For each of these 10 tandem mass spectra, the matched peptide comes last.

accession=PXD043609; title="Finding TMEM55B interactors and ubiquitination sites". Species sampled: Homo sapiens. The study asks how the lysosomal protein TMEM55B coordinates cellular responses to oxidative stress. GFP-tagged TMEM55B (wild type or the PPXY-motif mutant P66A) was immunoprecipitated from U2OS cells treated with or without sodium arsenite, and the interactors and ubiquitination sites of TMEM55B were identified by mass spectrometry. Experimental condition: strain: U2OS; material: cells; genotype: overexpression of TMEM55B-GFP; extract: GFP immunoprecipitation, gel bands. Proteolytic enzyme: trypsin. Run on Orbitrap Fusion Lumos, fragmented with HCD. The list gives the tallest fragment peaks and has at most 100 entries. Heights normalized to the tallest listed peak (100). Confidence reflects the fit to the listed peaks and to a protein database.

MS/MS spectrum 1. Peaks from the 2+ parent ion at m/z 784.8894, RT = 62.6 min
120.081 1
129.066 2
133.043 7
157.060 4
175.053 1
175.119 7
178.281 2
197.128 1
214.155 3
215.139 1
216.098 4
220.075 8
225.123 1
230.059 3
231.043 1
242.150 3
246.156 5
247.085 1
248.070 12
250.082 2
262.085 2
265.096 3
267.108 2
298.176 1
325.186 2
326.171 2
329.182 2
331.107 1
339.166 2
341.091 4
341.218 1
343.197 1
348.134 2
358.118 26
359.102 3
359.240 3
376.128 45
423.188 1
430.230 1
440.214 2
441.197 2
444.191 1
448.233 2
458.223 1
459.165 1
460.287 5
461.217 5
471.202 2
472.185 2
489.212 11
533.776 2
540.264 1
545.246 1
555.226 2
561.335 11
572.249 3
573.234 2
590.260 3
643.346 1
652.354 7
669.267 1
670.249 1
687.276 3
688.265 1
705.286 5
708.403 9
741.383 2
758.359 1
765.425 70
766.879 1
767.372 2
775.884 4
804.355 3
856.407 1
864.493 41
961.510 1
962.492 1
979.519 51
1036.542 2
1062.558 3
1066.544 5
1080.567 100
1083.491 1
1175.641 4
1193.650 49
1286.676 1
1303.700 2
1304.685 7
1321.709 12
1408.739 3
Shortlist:
1) C(cam)SQLTDVGFTTLAR 99%
Precursor error: -1.4 ppm
Cleavages seen: 13 of 13
Organism: Homo sapiens
Order taken from the database: none
Explained peaks: 175.119 (y1 +R) | 246.156 (y2 +A) | 359.240 (y3 +L) | 460.287 (y4 +T) | 561.335 (y5 +T) | 708.403 (y6 +F) | 765.425 (y7 +G) | 864.493 (y8 +V) | 979.519 (y9 +D) | 1080.567 (y10 +T) | 1193.650 (y11 +L) | 1321.709 (y12 +Q) | 1408.739 (y13 +S) | 248.070 (b2 +C(cam)S) | 376.128 (b3 +Q) | 489.212 (b4 +L) | 590.260 (b5 +T) | 705.286 (b6 +D) | 804.355 (b7 +V) | 961.510 (y9-H2O) | 962.492 (y9-NH3) | 1062.558 (y10-H2O) | 1175.641 (y11-H2O) | 1303.700 (y12-H2O) | 1304.685 (y12-NH3) | 652.354 (y12-H2O 2+) | 230.059 (b2-H2O) | 358.118 (b3-H2O) | 359.102 (b3-NH3) | 471.202 (b4-H2O) | 472.185 (b4-NH3) | 572.249 (b5-H2O) | 573.234 (b5-NH3) | 687.276 (b6-H2O) | 688.265 (b6-NH3) | 133.043 (a1) | 220.075 (a2) | 348.134 (a3) | 461.217 (a4) | 775.884 (parent-H2O 2+) | 197.128 (internal-LT-H2O) | 214.155 (internal-QL-CO) | 215.139 (internal-LT) | 216.098 (internal-SQ) | 242.150 (internal-QL) | 325.186 (internal-QLT-H2O) | 329.182 (internal-SQL) | 343.197 (internal-QLT) | 430.230 (internal-SQLT) | 458.223 (internal-QLTD) | 120.081 (imm F)

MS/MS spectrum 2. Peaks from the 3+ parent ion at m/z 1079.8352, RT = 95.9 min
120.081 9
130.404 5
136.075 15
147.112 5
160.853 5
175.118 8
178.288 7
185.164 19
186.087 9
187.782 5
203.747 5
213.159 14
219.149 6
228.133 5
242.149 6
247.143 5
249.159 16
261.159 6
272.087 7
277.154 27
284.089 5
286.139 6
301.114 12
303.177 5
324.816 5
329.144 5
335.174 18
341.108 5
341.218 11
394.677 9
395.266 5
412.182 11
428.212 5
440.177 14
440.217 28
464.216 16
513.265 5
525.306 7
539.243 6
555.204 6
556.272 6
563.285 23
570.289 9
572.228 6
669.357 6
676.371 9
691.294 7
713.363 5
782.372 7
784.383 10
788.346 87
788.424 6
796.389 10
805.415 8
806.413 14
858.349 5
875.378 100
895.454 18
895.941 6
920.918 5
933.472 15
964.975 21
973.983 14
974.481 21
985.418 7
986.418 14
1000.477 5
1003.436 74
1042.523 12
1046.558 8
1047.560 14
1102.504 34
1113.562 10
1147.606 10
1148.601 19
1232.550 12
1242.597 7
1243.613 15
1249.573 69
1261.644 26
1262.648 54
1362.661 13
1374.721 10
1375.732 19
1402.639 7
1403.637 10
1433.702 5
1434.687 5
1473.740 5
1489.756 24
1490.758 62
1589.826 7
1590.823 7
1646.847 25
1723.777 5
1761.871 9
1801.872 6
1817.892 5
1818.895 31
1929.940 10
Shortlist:
1) LYYIGGEVFAEC(cam)LSDSAIFVQSPNC(cam)NQR 99%
Precursor error: -2.1 ppm
Cleavages seen: 18 of 27
Order taken from the database: L1-Y2, I4-E7, L13-S16, N24-N26
Explained peaks: 175.118 (y1 +R) | 303.177 (y2 +Q) | 691.294 (y5 +NC(cam)N) | 788.346 (y6 +P) | 394.677 (y6 2+) | 875.378 (y7 +S) | 1003.436 (y8 +Q) | 1102.504 (y9 +V) | 1249.573 (y10 +F) | 1362.661 (y11 +I) | 1433.702 (y12 +A) | 277.154 (b2 +LY) | 440.217 (b3 +Y) | 796.389 (b7) | 895.454 (b8 +V) | 1042.523 (b9 +F) | 1113.562 (b10 +A) | 1242.597 (b11 +E) | 1402.639 (b12 +C(cam)) | 858.349 (y7-NH3) | 985.418 (y8-H2O) | 986.418 (y8-NH3) | 1232.550 (y10-NH3) | 249.159 (a2) | 219.149 (internal-VF-CO) | 228.133 (internal-VQ) | 247.143 (internal-VF) | 261.159 (internal-IF) | 286.139 (internal-GEV) | 120.081 (imm F) | 136.075 (imm Y) | 1403.637 (b12 isotope)

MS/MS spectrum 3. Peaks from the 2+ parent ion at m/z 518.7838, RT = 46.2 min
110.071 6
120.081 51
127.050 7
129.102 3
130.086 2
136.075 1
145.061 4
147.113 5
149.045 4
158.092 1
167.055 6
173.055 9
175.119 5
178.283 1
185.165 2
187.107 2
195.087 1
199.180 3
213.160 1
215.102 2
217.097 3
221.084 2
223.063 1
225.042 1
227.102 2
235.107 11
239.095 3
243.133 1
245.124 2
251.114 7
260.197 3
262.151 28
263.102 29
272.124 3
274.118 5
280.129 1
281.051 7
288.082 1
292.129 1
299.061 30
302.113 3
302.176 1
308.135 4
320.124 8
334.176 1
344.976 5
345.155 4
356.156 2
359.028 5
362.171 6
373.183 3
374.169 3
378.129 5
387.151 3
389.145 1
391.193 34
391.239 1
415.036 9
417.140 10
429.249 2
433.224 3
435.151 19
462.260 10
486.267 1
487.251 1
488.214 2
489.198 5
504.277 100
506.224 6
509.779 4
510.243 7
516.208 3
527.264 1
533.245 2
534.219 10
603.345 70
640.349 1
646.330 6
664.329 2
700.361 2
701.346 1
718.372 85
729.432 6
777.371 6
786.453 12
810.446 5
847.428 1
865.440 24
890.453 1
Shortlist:
1) (ac)-AHGPGALMLK 90%
Precursor error: -0.5 ppm
Cleavages seen: 7 of 9
Organism: Homo sapiens
Order taken from the database: P4-A6
Explained peaks: 147.113 (y1 +K) | 260.197 (y2 +L) | 391.239 (y3 +M) | 729.432 (y7) | 786.453 (y8 +G) | 462.260 (y9 2+ +H) | 251.114 (b2 +(ac)-AH) | 308.135 (b3 +G) | 533.245 (b6 +PGA) | 646.330 (b7 +L) | 777.371 (b8 +M) | 890.453 (b9 +L) | 129.102 (y1-H2O) | 130.086 (y1-NH3) | 509.779 (parent-H2O 2+) | 110.071 (imm H)

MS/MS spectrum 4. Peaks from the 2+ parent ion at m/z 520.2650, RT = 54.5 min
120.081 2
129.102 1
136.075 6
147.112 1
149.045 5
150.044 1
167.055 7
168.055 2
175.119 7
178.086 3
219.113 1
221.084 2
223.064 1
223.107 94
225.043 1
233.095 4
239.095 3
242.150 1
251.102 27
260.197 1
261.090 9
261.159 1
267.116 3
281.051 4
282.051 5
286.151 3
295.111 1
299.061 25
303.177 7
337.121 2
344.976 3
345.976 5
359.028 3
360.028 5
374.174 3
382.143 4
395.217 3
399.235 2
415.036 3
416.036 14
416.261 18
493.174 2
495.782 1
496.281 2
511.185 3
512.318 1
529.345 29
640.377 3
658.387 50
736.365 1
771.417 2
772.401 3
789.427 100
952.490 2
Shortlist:
1) SYMELLQR 99%
Precursor error: -1.3 ppm
Cleavages seen: 7 of 7
Organism: Homo sapiens
Order taken from the database: none
Explained peaks: 175.119 (y1 +R) | 303.177 (y2 +Q) | 416.261 (y3 +L) | 529.345 (y4 +L) | 658.387 (y5 +E) | 789.427 (y6 +M) | 395.217 (y6 2+) | 952.490 (y7 +Y) | 251.102 (b2 +SY) | 382.143 (b3 +M) | 511.185 (b4 +E) | 286.151 (y2-NH3) | 399.235 (y3-NH3) | 512.318 (y4-NH3) | 640.377 (y5-H2O) | 771.417 (y6-H2O) | 772.401 (y6-NH3) | 233.095 (b2-H2O) | 493.174 (b4-H2O) | 223.107 (a2) | 242.150 (internal-LQ) | 261.090 (internal-ME) | 267.116 (internal-YM-CO) | 295.111 (internal-YM) | 374.174 (internal-MEL) | 136.075 (imm Y)

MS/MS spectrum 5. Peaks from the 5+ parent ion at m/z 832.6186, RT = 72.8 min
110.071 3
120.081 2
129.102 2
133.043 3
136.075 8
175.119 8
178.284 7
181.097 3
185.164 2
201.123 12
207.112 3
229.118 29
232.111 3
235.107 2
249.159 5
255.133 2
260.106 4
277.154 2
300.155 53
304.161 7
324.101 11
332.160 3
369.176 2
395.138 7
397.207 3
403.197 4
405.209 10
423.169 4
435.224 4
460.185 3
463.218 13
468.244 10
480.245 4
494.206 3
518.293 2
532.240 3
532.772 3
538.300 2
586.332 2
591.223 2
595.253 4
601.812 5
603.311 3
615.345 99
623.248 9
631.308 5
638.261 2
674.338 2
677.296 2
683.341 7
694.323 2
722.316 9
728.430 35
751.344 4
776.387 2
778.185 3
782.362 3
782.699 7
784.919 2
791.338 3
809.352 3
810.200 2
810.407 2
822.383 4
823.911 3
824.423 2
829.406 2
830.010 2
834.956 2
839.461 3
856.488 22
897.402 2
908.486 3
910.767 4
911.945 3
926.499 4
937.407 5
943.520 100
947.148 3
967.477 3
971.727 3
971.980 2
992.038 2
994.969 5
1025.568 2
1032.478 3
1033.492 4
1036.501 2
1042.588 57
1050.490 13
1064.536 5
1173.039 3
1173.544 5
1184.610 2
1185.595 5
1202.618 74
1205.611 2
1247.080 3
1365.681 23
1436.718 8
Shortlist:
1) LYELNKDSELLIHVFPC(cam)VPERPGMPC(cam)PGEDKSIYR 90%
Precursor error: +4.5 ppm
Cleavages seen: 11 of 34
Organism: Homo sapiens
Order taken from the database: L1-Y2, E3-L10, L11-H13, V14-F15, P16-V18, E20-C26, E29-K31, S32-Y34
Explained peaks: 175.119 (y1 +R) | 538.300 (y4 +SIY) | 304.161 (y7 3+ +EDK) | 967.477 (y8 +G) | 1064.536 (y9 +P) | 532.772 (y9 2+) | 631.308 (y16 3+) | 994.969 (y17 2+ +P) | 1173.039 (y20 2+ +PC(cam)V) | 782.362 (y20 3+) | 277.154 (b2 +LY) | 1205.611 (b10) | 603.311 (b10 2+) | 784.919 (b13 2+ +LIH) | 249.159 (a2) | 110.071 (imm H) | 120.081 (imm F) | 133.043 (imm C(cam)) | 136.075 (imm Y) | 782.699 (y20 3+ isotope) | 1173.544 (y20 2+ isotope)

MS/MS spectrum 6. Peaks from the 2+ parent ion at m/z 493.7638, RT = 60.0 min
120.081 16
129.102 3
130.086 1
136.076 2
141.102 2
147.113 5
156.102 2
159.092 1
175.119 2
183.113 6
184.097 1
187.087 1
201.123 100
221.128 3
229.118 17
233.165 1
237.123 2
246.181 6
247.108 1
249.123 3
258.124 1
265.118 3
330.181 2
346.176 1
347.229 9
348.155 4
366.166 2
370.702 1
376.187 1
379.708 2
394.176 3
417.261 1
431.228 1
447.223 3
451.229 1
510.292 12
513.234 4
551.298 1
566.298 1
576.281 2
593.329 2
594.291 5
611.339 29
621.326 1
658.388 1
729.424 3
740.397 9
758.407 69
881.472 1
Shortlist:
1) DLFTYTVK 99%
Precursor error: +1.0 ppm
Cleavages seen: 6 of 7
Organism: Homo sapiens
Order taken from the database: D1-L2
Explained peaks: 147.113 (y1 +K) | 246.181 (y2 +V) | 347.229 (y3 +T) | 510.292 (y4 +Y) | 611.339 (y5 +T) | 758.407 (y6 +F) | 379.708 (y6 2+) | 229.118 (b2 +DL) | 376.187 (b3 +F) | 129.102 (y1-H2O) | 130.086 (y1-NH3) | 593.329 (y5-H2O) | 740.397 (y6-H2O) | 370.702 (y6-H2O 2+) | 201.123 (a2) | 221.128 (internal-FT-CO) | 237.123 (internal-TY-CO) | 247.108 (internal-TY-H2O) | 249.123 (internal-FT) | 265.118 (internal-TY) | 348.155 (internal-TYT-H2O) | 366.166 (internal-TYT) | 513.234 (internal-FTYT) | 120.081 (imm F) | 136.076 (imm Y)

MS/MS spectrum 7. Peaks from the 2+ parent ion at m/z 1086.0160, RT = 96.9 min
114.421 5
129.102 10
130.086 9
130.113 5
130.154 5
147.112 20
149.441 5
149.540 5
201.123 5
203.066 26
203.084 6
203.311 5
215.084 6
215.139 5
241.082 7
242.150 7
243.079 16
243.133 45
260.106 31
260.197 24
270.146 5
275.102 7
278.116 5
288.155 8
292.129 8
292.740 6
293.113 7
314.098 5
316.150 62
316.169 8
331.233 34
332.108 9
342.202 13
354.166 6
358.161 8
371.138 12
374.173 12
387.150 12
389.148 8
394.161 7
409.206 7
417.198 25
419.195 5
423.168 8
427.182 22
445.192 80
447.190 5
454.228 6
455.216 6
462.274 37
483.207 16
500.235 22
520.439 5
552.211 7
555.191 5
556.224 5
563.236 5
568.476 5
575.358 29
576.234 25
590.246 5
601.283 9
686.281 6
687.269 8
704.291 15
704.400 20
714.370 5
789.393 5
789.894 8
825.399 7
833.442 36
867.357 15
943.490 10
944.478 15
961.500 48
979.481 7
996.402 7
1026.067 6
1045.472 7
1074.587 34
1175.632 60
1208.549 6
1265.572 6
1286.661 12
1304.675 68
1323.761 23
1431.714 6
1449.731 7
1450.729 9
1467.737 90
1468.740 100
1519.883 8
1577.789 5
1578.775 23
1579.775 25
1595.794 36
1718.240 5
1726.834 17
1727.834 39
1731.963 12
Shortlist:
1) SDLEMQYETLQEELMALK 99%
Precursor error: +0.0 ppm
Cleavages seen: 16 of 17
Organism: Homo sapiens
Order taken from the database: S1-D2
Explained peaks: 147.112 (y1 +K) | 260.197 (y2 +L) | 331.233 (y3 +A) | 462.274 (y4 +M) | 575.358 (y5 +L) | 704.400 (y6 +E) | 833.442 (y7 +E) | 961.500 (y8 +Q) | 1074.587 (y9 +L) | 1175.632 (y10 +T) | 1304.675 (y11 +E) | 1467.737 (y12 +Y) | 1595.794 (y13 +Q) | 1726.834 (y14 +M) | 203.066 (b2 +SD) | 316.150 (b3 +L) | 445.192 (b4 +E) | 576.234 (b5 +M) | 704.291 (b6 +Q) | 867.357 (b7 +Y) | 996.402 (b8 +E) | 129.102 (y1-H2O) | 130.086 (y1-NH3) | 943.490 (y8-H2O) | 944.478 (y8-NH3) | 1286.661 (y11-H2O) | 1449.731 (y12-H2O) | 1577.789 (y13-H2O) | 1578.775 (y13-NH3) | 789.393 (y13-H2O 2+) | 789.894 (y13-NH3 2+) | 427.182 (b4-H2O) | 686.281 (b6-H2O) | 687.269 (b6-NH3) | 288.155 (a3) | 417.198 (a4) | 203.084 (internal-MA) | 215.139 (internal-TL) | 242.150 (internal-LQ) | 243.133 (internal-LE) | 260.106 (internal-MQ) | 275.102 (internal-YE-H2O) | 292.129 (internal-QY) | 293.113 (internal-YE) | 316.169 (internal-LMA) | 358.161 (internal-DLE) | 371.138 (internal-EMQ-H2O) | 374.173 (internal-LEM) | 387.150 (internal-QEE) | 389.148 (internal-EMQ) | 394.161 (internal-YET) | 423.168 (internal-MQY) | 500.235 (internal-LQEE) | 552.211 (internal-EMQY) | 1450.729 (y12-H2O isotope) | 1468.740 (y12 isotope) | 1579.775 (y13-NH3 isotope)

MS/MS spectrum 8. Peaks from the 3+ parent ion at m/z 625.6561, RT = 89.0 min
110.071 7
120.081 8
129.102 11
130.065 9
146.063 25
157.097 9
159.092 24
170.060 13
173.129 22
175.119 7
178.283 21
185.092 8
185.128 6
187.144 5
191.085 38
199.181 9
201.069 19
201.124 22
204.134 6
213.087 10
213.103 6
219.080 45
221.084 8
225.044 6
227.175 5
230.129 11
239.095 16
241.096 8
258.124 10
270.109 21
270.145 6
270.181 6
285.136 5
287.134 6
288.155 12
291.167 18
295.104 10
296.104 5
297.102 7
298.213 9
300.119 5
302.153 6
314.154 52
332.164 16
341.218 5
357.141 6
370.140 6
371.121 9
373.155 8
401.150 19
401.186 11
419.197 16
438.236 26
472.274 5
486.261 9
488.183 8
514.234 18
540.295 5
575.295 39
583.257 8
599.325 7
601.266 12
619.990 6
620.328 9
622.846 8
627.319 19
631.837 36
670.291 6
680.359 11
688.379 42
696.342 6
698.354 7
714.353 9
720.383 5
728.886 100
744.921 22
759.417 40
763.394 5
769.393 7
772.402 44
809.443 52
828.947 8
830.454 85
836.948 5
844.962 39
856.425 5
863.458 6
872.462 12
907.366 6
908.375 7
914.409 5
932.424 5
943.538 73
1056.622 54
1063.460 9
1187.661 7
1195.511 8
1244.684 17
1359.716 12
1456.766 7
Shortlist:
1) MSLSPDGMLLAAIHFSGK 99%
Precursor error: +1.8 ppm
Cleavages seen: 16 of 17
Organism: Homo sapiens
Order taken from the database: G17-K18
Explained peaks: 204.134 (y2 +GK) | 291.167 (y3 +S) | 438.236 (y4 +F) | 575.295 (y5 +H) | 688.379 (y6 +I) | 759.417 (y7 +A) | 830.454 (y8 +A) | 943.538 (y9 +L) | 472.274 (y9 2+) | 1056.622 (y10 +L) | 1187.661 (y11 +M) | 1244.684 (y12 +G) | 622.846 (y12 2+) | 1359.716 (y13 +D) | 680.359 (y13 2+) | 1456.766 (y14 +P) | 728.886 (y14 2+) | 772.402 (y15 2+ +S) | 828.947 (y16 2+ +L) | 872.462 (y17 2+ +S) | 219.080 (b2 +MS) | 332.164 (b3 +L) | 419.197 (b4 +S) | 932.424 (b9) | 129.102 (y1-H2O) | 763.394 (y15-H2O 2+) | 863.458 (y17-H2O 2+) | 201.069 (b2-H2O) | 314.154 (b3-H2O) | 401.186 (b4-H2O) | 670.291 (b7-H2O) | 914.409 (b9-H2O) | 191.085 (a2) | 157.097 (internal-SP-CO) | 173.129 (internal-SL-CO) | 185.092 (internal-SP) | 185.128 (internal-LA) | 199.181 (internal-LL-CO) | 201.124 (internal-SL) | 213.087 (internal-PD) | 227.175 (internal-LL) | 270.109 (internal-PDG) | 270.145 (internal-SLS-H2O) | 285.136 (internal-HF) | 288.155 (internal-SLS) | 298.213 (internal-LLA) | 300.119 (internal-SPD) | 302.153 (internal-GML) | 357.141 (internal-SPDG) | 401.150 (internal-PDGM) | 514.234 (internal-PDGML) | 627.319 (internal-PDGMLL) | 110.071 (imm H) | 120.081 (imm F)

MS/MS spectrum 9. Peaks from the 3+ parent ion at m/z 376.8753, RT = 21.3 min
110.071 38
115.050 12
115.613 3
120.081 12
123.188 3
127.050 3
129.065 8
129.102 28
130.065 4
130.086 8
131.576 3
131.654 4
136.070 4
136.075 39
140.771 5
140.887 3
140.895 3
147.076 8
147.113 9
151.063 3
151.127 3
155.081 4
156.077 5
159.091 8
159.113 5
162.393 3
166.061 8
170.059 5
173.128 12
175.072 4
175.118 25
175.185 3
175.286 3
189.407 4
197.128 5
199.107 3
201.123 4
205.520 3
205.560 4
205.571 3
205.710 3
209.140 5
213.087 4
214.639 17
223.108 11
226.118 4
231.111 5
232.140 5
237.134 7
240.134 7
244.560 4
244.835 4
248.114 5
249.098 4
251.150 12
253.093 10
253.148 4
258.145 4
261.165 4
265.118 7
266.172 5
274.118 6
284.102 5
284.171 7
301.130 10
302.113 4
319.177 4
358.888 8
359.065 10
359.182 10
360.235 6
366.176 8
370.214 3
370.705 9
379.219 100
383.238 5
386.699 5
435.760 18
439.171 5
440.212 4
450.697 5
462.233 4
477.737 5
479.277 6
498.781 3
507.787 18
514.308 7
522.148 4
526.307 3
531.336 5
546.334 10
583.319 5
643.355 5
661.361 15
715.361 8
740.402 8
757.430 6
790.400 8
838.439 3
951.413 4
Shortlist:
1) GGGSLPESLRR 99%
Precursor error: -0.6 ppm
Cleavages seen: 6 of 10
Organism: Homo sapiens
Order taken from the database: P6-E7, S8-R10
Explained peaks: 175.118 (y1 +R) | 531.336 (y4 +SLR) | 266.172 (y4 2+) | 757.430 (y6 +PE) | 379.219 (y6 2+) | 435.760 (y7 2+ +L) | 479.277 (y8 2+ +S) | 507.787 (y9 2+ +G) | 115.050 (b2 +GG) | 514.308 (y4-NH3) | 643.355 (y5-NH3) | 740.402 (y6-NH3) | 370.214 (y6-H2O 2+) | 370.705 (y6-NH3 2+) | 498.781 (y9-H2O 2+) | 240.134 (internal-GSL-H2O) | 258.145 (internal-GSL) | 583.319 (internal-PESLR)

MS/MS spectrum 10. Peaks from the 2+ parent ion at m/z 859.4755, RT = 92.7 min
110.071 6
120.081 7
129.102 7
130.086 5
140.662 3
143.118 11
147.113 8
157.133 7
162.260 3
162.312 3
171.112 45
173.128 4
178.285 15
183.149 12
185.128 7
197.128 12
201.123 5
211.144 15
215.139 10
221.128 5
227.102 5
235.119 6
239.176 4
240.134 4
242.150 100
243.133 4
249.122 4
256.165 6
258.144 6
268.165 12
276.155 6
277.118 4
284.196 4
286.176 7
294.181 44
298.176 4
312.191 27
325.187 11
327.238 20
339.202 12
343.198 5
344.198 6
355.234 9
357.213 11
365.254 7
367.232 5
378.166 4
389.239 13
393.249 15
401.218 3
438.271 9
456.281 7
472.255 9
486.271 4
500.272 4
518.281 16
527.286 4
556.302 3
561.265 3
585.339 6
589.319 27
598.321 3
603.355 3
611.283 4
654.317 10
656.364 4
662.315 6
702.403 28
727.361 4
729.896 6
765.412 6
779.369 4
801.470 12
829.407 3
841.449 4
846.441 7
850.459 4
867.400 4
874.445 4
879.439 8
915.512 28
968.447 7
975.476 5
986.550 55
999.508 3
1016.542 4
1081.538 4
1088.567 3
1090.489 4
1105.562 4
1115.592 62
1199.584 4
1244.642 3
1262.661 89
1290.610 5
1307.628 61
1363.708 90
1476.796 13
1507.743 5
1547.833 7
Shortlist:
1) VAALTFEANVLAELEK 99%
Precursor error: +3.9 ppm
Cleavages seen: 14 of 15
Organism: Homo sapiens
Order taken from the database: V1-A2
Explained peaks: 147.113 (y1 +K) | 276.155 (y2 +E) | 389.239 (y3 +L) | 518.281 (y4 +E) | 589.319 (y5 +A) | 702.403 (y6 +L) | 801.470 (y7 +V) | 915.512 (y8 +N) | 986.550 (y9 +A) | 1115.592 (y10 +E) | 1262.661 (y11 +F) | 1363.708 (y12 +T) | 1476.796 (y13 +L) | 1547.833 (y14 +A) | 171.112 (b2 +VA) | 242.150 (b3 +A) | 355.234 (b4 +L) | 456.281 (b5 +T) | 603.355 (b6 +F) | 1016.542 (b10) | 129.102 (y1-H2O) | 130.086 (y1-NH3) | 258.144 (y2-H2O) | 500.272 (y4-H2O) | 1244.642 (y11-H2O) | 729.896 (y13-H2O 2+) | 765.412 (y14-H2O 2+) | 438.271 (b5-H2O) | 585.339 (b6-H2O) | 999.508 (b10-NH3) | 143.118 (a2) | 327.238 (a4) | 850.459 (parent-H2O 2+) | 157.133 (internal-AL-CO) | 185.128 (internal-AL) | 197.128 (internal-LT-H2O) | 215.139 (internal-LT) | 221.128 (internal-TF-CO) | 243.133 (internal-EL) | 249.122 (internal-TF) | 256.165 (internal-AAL) | 268.165 (internal-ALT-H2O) | 277.118 (internal-FE) | 284.196 (internal-VLA) | 286.176 (internal-ALT) | 357.213 (internal-AALT) | 378.166 (internal-TFE) | 120.081 (imm F)